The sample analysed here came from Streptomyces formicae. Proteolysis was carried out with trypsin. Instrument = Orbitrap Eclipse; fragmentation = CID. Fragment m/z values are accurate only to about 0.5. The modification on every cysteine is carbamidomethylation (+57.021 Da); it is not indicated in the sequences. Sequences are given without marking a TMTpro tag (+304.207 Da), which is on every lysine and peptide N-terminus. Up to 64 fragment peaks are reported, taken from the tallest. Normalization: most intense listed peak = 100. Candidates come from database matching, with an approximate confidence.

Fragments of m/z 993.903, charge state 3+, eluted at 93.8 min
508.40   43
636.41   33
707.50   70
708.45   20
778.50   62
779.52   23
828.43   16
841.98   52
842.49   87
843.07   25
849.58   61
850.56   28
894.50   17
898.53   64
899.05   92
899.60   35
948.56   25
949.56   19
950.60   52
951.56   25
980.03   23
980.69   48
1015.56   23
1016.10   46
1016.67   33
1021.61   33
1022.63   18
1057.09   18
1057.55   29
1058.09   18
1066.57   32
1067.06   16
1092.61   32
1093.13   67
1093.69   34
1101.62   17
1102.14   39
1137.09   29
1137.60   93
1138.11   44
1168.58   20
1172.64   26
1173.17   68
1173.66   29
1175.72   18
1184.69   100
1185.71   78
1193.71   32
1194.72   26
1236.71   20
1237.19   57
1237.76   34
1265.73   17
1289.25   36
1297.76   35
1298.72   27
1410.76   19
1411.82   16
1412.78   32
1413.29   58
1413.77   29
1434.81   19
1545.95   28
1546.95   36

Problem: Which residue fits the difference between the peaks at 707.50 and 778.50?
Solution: The peaks are 71.00 apart, matching alanine (A) with residue mass 71.04.

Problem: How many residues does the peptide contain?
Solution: Length: 25 residues.

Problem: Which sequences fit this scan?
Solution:
* VGALGFVGSTPIAAHIYATAAAQGK [99%]

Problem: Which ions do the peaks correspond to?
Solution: {"y(9)": 1184.69, "b(21)²⁺": 1137.60, "y(9) isotope": 1185.71, "y(4)": 707.50, "b(16)²⁺": 898.53, "y(5)": 778.50, "y(6) or b(6)": 849.58, "b(15)²⁺": 841.98, "y(7)": 950.60, "y(2)": 508.40, "y(10)": 1297.76, "y(8)": 1021.61, "y(3)": 636.41, "y(18)²⁺": 1016.67, "b(9)": 1092.61, "y(19)²⁺ or b(19)²⁺": 1066.57, "b(10)": 1193.71, "b(14)": 1545.95, "y(10) isotope": 1298.72, "b(22)²⁺": 1172.64, "b(10) isotope": 1194.72, "y(7) isotope": 951.56, "b(7)": 948.56, "b(17)²⁺": 980.03, "b(18)²⁺": 1015.56, "y(5) isotope": 779.52, "b(23)²⁺": 1236.71, "y(4) isotope": 708.45, "y(21)²⁺": 1168.58, "b(7) isotope": 949.56, "y(11)": 1434.81, "y(8) isotope": 1022.63, "b(10)-H2O": 1175.72, "b(19)-H2O²⁺ or y(19)-H2O²⁺": 1057.09, "b(20)²⁺": 1101.62, "y(15)²⁺": 894.50}

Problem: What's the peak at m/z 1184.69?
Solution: The ion y(9) gives the peak at m/z 1184.69; it corresponds to the last 9 residues (YATAAAQGK), charge 1+.

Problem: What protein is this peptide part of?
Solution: methylmalonate-semialdehyde dehydrogenase (CoA acylating) (KY5_7614, A0A291QM61), residues 219 to 243.

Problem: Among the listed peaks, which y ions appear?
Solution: y2, y3, y4, y5, y7, y8, y9, y10, y11, y15, y18 and y21.

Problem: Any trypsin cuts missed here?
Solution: None present.